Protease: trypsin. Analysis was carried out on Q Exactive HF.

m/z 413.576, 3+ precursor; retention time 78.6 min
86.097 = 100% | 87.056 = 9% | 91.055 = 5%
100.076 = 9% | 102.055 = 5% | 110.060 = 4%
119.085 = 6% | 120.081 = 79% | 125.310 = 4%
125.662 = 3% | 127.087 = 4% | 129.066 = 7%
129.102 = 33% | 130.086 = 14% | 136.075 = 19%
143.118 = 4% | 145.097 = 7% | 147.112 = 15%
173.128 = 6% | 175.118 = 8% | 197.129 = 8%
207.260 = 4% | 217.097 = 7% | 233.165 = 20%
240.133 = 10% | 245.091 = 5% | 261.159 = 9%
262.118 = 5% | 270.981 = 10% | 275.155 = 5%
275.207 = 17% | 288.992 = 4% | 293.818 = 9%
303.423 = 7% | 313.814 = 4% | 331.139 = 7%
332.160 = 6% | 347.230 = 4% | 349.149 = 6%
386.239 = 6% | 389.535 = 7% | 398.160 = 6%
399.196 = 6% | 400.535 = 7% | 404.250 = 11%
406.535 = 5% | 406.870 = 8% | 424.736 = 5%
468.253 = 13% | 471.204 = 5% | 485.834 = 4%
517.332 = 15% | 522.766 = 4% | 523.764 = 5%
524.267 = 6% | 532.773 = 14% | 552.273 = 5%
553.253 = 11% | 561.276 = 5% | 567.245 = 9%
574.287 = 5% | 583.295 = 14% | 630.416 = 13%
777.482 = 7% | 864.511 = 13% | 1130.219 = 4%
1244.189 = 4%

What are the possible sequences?
LFNSFLIEKK, 99%

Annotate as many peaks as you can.
ion	m/z
Imm-L/I	86.097
Imm-N	87.056
Imm-E	102.055
Imm-F	120.081
y1-H2O+	129.102
y1-NH3+	130.086
y1+	147.112
a2+	233.165
b2+	261.159
internal-FN	262.118
y2+	275.207
internal-FNS-H2O	331.139
internal-FNS	349.149
y3-H2O+	386.239
y3+	404.250
y4+	517.332
y5+	630.416
y6+	777.482
y7+	864.511

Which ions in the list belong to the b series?
b2.